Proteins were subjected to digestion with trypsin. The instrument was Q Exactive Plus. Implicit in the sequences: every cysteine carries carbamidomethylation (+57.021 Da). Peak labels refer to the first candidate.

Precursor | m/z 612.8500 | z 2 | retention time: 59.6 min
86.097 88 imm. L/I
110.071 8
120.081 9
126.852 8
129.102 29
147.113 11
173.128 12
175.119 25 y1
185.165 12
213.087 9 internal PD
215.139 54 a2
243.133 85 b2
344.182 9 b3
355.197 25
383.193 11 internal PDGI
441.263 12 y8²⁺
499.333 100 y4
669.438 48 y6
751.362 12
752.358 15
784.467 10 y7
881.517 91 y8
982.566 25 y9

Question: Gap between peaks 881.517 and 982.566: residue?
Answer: gap=101.049; residue=threonine (T); residue mass=101.048

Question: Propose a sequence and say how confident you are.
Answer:
1) IETPDGIPVKR - firm

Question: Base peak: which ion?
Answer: It is y4 at m/z 499.333: the last 4 residues (PVKR), charge 1+.